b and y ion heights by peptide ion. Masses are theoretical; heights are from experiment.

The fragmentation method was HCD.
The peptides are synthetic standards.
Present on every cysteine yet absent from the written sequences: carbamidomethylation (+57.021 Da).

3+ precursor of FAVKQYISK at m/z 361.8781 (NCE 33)
147.113, 46 y1; 219.113, 23 b2; 234.145, 100 y2; 318.181, 2 b3; 347.229, 25 y3; 383.727, 25 y6^2; 433.261, 8 y7^2; 446.276, 1 b4; 468.779, 5 y8^2; 510.292, 32 y4
574.335, 7 b5; 638.351, 32 y5; 737.398, 2 b6; 766.446, 36 y6; 865.514, 2 y7

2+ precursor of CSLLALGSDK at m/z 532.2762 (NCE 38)
147.113, 27 y1; 248.070, 62 b2; 262.140, 28 y2; 349.172, 31 y3; 361.154, 52 b3; 406.193, 86 y4; 474.238, 3 b4; 519.277, 71 y5; 545.275, 2 b5; 590.314, 100 y6
658.359, 1 b6; 703.398, 63 y7; 816.483, 34 y8; 903.515, 15 y9

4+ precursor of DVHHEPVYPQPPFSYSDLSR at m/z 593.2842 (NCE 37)
175.119, 37 y1; 239.110, 7 b6^3; 262.151, 12 y2; 352.162, 21 b3; 358.162, 32 b6^2; 375.235, 72 y3; 407.696, 39 b7^2; 489.220, 83 b4; 490.262, 28 y4; 536.259, 12 y9^2
537.754, 14 b9^2; 577.294, 90 y5; 584.785, 70 y10^2; 601.783, 25 b10^2; 618.263, 100 b5; 650.309, 8 b11^2; 715.316, 14 b6; 740.357, 39 y6; 814.384, 65 b7; 827.389, 86 y7
828.407, 37 y14^2; 974.458, 45 y8; 977.448, 74 b8; 1071.510, 47 y9; 1168.563, 17 y10; 1202.559, 19 b10

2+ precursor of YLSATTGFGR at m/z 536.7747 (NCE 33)
175.119, 2 y1; 232.140, 1 y2; 277.155, 15 b2; 364.187, 3 b3; 379.209, 1 y3; 436.230, 8 y4; 536.271, 3 b5; 537.278, 15 y5; 638.326, 21 y6; 709.363, 14 y7
796.395, 100 y8; 909.479, 8 y9

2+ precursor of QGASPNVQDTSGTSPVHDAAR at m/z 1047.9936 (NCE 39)
175.119, 45 y1; 186.087, 18 b2; 246.156, 14 y2; 257.124, 25 b3; 317.193, 100 y3; 344.156, 6 b4; 432.220, 28 y4; 569.279, 37 y5; 668.347, 4 y6; 765.400, 48 y7
852.432, 28 y8; 953.480, 14 y9; 1010.501, 35 y10; 1097.533, 32 y11; 1198.581, 59 y12; 1313.608, 41 y13; 1441.667, 25 y14; 1540.735, 6 y15

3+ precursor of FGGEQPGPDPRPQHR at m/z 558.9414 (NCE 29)
175.119, 5 y1; 205.097, 5 b2; 262.119, 3 b3; 391.161, 4 b4; 395.725, 100 y6^2; 501.765, 1 y8^2; 519.220, 6 b5; 530.276, 4 y9^2; 537.289, 4 y4; 578.802, 53 y10^2
642.831, 8 y11^2; 673.294, 2 b7; 682.323, 1 b13^2; 707.353, 3 y12^2; 735.863, 8 y13^2; 764.374, 16 y14^2; 790.443, 9 y6; 885.374, 5 b9

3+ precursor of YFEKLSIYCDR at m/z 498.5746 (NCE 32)
175.119, 25 y1; 225.592, 2 y3^2; 290.146, 9 y2; 307.124, 11 y4^2; 311.139, 10 b2; 440.182, 4 b3; 450.177, 58 y3; 527.771, 24 y8^2; 568.277, 2 b4; 592.292, 10 y9^2
613.240, 100 y4; 665.827, 18 y10^2; 681.361, 4 b5; 726.324, 20 y5; 768.393, 12 b6; 813.356, 57 y6; 881.477, 3 b7; 926.440, 35 y7; 1054.535, 6 y8

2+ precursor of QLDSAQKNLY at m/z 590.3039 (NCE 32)
182.081, 100 y1; 242.150, 22 b2; 295.165, 27 y2; 357.177, 6 b3; 443.225, 5 b8^2; 499.767, 5 b9^2; 515.246, 11 b5; 537.303, 38 y4; 665.362, 17 y5; 736.399, 14 y6
771.400, 10 b7; 823.431, 24 y7; 885.442, 16 b8; 938.458, 40 y8; 998.527, 11 b9; 1051.542, 11 y9

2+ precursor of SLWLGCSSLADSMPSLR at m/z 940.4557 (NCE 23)
175.119, 7 y1; 201.123, 4 b2; 375.235, 4 y3; 387.203, 57 b3; 472.288, 100 y4; 500.287, 29 b4; 557.308, 11 b5; 603.328, 14 y5; 690.360, 21 y6; 717.339, 11 b6
747.358, 32 y14^2; 804.371, 11 b7; 805.387, 43 y7; 840.398, 89 y15^2; 876.424, 46 y8; 891.403, 7 b8; 989.508, 21 y9; 1004.487, 11 b9; 1075.524, 11 b10; 1076.541, 25 y10
1163.573, 25 y11; 1190.551, 7 b11; 1277.583, 7 b12; 1323.603, 18 y12; 1380.625, 68 y13; 1408.624, 14 b13; 1493.709, 18 y14

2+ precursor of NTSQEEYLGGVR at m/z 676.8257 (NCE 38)
175.119, 51 y1; 216.098, 100 b2; 274.187, 6 y2; 303.130, 5 b3; 331.209, 16 y3; 388.230, 89 y4; 501.314, 58 y5; 560.231, 2 b5; 569.280, 1 y10^2; 664.378, 89 y6
793.420, 80 y7; 922.463, 87 y8; 1050.521, 34 y9; 1137.553, 69 y10; 1238.601, 2 y11